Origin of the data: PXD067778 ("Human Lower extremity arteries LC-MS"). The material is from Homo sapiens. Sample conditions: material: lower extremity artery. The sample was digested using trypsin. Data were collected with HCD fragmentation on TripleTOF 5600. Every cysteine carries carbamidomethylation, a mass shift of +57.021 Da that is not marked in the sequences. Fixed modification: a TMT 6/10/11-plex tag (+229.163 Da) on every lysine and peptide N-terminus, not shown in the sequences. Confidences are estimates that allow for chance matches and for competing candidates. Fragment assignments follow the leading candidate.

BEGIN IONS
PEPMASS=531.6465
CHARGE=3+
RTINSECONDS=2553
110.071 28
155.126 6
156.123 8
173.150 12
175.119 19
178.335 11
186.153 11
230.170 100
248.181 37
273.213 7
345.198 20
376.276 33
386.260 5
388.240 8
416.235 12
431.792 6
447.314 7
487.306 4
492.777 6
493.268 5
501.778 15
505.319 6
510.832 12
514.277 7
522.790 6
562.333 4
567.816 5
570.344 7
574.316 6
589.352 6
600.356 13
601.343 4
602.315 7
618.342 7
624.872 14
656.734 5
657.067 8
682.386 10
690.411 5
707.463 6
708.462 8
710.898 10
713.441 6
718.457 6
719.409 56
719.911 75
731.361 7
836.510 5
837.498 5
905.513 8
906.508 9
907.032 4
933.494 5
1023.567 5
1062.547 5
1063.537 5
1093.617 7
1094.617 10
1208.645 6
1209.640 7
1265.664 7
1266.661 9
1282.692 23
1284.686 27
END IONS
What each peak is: tag ion = 230.170, b1 = 345.198, y1 = 376.276, a2 = 388.240, b2 = 416.235, y3^2+ = 431.792, y2-18 = 487.306, y2 = 505.319, a3 = 574.316, y5^2+ = 589.352, b3 = 602.315, y6^2+ = 624.872, b4 = 731.361
Call: DAWEKEK
Reliability: very strong, 99%
Modified residues: only the fixed ones
Calculated monoisotopic mass: 1591.9178 Da
From protein: Nebulin (NEB, P20929)
Taxon: Homo sapiens
Residues the ladder does not order: none